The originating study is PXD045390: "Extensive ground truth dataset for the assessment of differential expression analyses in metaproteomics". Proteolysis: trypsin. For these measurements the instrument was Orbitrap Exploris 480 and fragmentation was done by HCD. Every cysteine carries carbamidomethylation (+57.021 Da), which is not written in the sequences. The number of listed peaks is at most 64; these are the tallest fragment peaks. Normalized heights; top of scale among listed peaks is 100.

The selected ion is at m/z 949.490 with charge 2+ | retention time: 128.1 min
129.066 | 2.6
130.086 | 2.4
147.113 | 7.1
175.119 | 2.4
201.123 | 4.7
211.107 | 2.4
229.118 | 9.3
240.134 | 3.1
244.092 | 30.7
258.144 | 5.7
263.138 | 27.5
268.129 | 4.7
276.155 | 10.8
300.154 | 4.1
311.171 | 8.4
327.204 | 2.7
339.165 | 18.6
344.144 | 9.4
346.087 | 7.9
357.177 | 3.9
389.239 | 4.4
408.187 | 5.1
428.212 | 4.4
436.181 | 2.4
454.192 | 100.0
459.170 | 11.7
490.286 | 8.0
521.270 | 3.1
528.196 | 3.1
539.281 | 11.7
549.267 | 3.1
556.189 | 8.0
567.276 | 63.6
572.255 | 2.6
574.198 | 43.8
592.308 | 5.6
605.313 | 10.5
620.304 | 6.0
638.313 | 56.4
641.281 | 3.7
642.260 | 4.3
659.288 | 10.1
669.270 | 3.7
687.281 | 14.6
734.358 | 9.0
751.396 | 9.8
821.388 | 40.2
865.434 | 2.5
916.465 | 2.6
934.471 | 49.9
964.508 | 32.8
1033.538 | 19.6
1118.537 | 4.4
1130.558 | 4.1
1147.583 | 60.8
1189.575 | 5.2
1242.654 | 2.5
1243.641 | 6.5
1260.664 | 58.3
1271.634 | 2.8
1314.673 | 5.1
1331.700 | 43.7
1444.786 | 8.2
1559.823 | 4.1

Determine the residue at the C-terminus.
Lysine, written K.

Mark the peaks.
* 147.113 = y1 +K
* 276.155 = y2 +E
* 389.239 = y3 +I
* 490.286 = y4 +T
* 605.313 = y5 +D
* 734.358 = y6 +E
* 821.388 = y7 +S
* 934.471 = y8 +L
* 1033.538 = y9 +V
* 1147.583 = y10 +N
* 1260.664 = y11 +L
* 1331.700 = y12 +A
* 1444.786 = y13 +L
* 1559.823 = y14 +D
* 211.107 = b2 +[Gln->pyro-Glu]-QV
* 268.129 = b3 +G
* 339.165 = b4 +A
* 454.192 = b5 +D
* 567.276 = b6 +L
* 638.313 = b7 +A
* 751.396 = b8 +L
* 865.434 = b9 +N
* 964.508 = b10 +V
* 130.086 = y1-NH3
* 258.144 = y2-H2O
* 916.465 = y8-H2O
* 1130.558 = y10-NH3
* 1242.654 = y11-H2O
* 1243.641 = y11-NH3
* 1314.673 = y12-NH3
* 436.181 = b5-H2O
* 549.267 = b6-H2O
* 620.304 = b7-H2O
* 240.134 = a3
* 311.171 = a4
* 539.281 = a6
* 129.066 = internal GA
* 201.123 = internal LS
* 229.118 = internal DL
* 244.092 = internal GAD
* 300.154 = internal ADL
* 327.204 = internal LNV
* 357.177 = internal GADL

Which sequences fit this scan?
[Gln->pyro-Glu]-QVGADLALNVLSEDTIEK
Probability: 99%
Competing matches: none